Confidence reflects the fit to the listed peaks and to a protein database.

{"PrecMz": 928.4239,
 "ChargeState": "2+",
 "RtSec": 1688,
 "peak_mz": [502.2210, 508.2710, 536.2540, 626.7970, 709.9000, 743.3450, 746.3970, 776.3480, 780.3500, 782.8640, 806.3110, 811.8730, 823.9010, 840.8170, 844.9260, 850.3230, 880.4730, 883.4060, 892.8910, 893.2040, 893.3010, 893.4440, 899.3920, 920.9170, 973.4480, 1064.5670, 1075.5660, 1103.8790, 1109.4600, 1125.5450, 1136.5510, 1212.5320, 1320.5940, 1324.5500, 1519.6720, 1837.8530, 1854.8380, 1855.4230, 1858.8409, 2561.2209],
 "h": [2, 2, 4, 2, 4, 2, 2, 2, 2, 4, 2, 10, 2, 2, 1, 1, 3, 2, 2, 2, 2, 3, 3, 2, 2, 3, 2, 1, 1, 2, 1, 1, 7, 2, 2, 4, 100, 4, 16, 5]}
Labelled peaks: 973.45 -> y8, 1320.59 -> y11 +PSY, 782.86 -> y13^2+ +PF, 892.89 -> y15^2+ +YG, 536.25 -> b5, 883.41 -> b8 +PSY
Proposed sequence: AYGPFPSYPEEEQVDK (prob. 0.90)
Mass error: +1.1 ppm
Matched intensity: 9%
Bonds covered: 4 of 15
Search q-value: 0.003
Observed mass: 1854.833 Da

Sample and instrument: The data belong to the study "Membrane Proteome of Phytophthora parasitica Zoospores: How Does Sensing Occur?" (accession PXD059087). Sampled organism(s): Phytophthora nicotianae. Sample details: material: zoospore flagella membrane fraction; time: zoospore stage; medium: V8 liquid medium, then 2% water agar for 7 days, zoospores released in water; extract: membrane-enriched (Mem-PER), SDS-PAGE gel band in-gel tryptic digest. Peptides were generated by digestion with trypsin. Instrument: timsTOF Pro.